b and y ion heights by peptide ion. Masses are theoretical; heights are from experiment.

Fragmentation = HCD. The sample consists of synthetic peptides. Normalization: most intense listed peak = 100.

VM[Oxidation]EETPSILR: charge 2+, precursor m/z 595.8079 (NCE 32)
175.119 9 y1
247.111 32 b2
288.203 5 y2
293.190 4 y5^2+
376.154 10 b3
401.287 1 y3
488.319 4 y4
505.196 3 b4
546.274 10 y9^2+
585.372 60 y5
606.244 1 b5
686.420 39 y6
815.462 34 y7
944.505 100 y8
1091.540 4 y9

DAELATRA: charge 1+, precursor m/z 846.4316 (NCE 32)
187.071 8 b2
246.156 4 y2
316.114 46 b3
347.204 4 y3
418.241 5 y4
429.198 20 b4
500.235 11 b5
531.325 49 y5
601.283 5 b6
660.367 13 y6
731.405 100 y7
757.384 24 b7

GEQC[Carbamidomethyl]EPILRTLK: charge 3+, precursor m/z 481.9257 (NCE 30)
147.113 16 y1
187.071 48 b2
260.197 4 y2
315.130 6 b3
315.719 2 y5^2+
361.245 2 y3
372.261 2 y6^2+
420.787 100 y7^2+
485.308 14 y8^2+
517.346 12 y4
565.324 59 y9^2+
629.353 48 y10^2+
630.430 25 y5
743.514 10 y6
840.567 86 y7
969.609 15 y8
1129.640 1 y9

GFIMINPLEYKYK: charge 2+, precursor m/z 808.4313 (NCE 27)
147.113 10 y1
205.097 25 b2
310.176 12 y2
318.181 98 b3
438.271 18 y3
449.222 43 b4
527.782 6 y8^2+
562.306 15 b5
601.334 20 y4
649.844 22 y10^2+
706.386 18 y11^2+
730.377 11 y5
940.514 80 y7
1054.557 100 y8
1167.641 56 y9
1298.681 50 y10
1411.765 8 y11

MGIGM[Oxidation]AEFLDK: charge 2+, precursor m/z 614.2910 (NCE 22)
147.113 16 y1
189.069 32 b2
262.140 22 y2
302.153 35 b3
359.175 9 b4
375.224 11 y3
435.207 2 y7^2+
463.718 6 y8^2+
506.210 10 b5
520.260 59 y9^2+
522.292 18 y4
548.771 32 y10^2+
577.247 6 b6
651.335 13 y5
706.290 9 b7
722.372 24 y6
853.358 5 b8
869.407 17 y7
926.429 100 y8
966.442 14 b9
1039.513 10 y9
1081.469 11 b10
1096.534 25 y10